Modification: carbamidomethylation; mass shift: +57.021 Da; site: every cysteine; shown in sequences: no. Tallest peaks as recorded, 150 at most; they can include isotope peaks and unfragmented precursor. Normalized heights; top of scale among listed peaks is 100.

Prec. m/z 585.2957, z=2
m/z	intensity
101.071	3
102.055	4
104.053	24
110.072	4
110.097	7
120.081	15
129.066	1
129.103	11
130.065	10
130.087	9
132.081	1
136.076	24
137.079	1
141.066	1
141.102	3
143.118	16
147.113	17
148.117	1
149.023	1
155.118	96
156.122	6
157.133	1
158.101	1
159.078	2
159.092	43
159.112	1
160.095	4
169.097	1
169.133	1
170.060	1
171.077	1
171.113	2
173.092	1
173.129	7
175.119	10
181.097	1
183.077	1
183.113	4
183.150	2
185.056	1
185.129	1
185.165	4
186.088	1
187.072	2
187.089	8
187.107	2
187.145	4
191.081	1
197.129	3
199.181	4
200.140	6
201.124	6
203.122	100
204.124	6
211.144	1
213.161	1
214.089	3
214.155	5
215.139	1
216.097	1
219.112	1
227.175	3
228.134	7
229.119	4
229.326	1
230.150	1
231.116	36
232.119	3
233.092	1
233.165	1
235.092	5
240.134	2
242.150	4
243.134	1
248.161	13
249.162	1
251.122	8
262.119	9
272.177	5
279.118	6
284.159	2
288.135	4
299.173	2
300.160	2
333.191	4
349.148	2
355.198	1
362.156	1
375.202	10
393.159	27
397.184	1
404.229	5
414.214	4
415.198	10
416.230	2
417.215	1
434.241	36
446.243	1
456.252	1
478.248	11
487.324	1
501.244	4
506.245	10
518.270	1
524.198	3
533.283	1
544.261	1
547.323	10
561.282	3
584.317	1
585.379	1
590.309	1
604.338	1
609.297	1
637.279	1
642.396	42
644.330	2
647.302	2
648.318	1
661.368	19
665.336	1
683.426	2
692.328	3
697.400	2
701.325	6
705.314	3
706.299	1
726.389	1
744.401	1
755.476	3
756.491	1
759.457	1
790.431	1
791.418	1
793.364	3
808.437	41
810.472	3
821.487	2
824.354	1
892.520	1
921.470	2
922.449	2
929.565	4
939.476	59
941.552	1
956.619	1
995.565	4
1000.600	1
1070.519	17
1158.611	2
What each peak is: 104.053 = imm M; 120.081 = imm F; 129.103 = y1-18; 130.087 = y1-17; 147.113 = y1; 148.117 = y1+i; 159.092 = imm W; 160.095 = imm W+i; 200.140 = internal-NI-28; 203.122 = a2; 204.124 = a2+i; 228.134 = internal-NI; 230.150 = y2-18; 231.116 = b2; 232.119 = b2+i; 248.161 = y2; 249.162 = y2+i; 251.122 = internal-MF-28; 262.119 = internal-FN; 279.118 = internal-MF; 288.135 = internal-WT; 362.156 = b3; 375.202 = internal-FNI; 393.159 = internal-MFN; 414.214 = internal-NIW; 416.230 = y3-18; 417.215 = y3-17; 434.241 = y3; 506.245 = internal-MFNI; 524.198 = internal-MMFN; 547.323 = y4; 561.282 = internal-FNIW; 661.368 = y5; 790.431 = y6-18; 808.437 = y6; 921.470 = y7-18; 939.476 = y7; 1070.519 = y8
Ranked matches:
1) VMMFNIWTK (0.99)
PTMs: none
Molecular formula: C55H84N12O12S2
Mass error: -0.4 ppm
Matched intensity: 56%
Cleavages seen: 8 of 8
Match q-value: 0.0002
Protein match: asparagine--tRNA ligase (Tb04.1H19.630, Q584F6)
Residues: 131-139
Neutral mass: 1168.577 Da
Order taken from the database: none

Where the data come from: The material is from Trypanosoma brucei. The sample: material: cells; time: bloodstream form. The digesting enzyme was trypsin. What were the spectra measured on? Q Exactive. Fragment peaks have been charge-reduced to 1+ wherever their charge could be determined.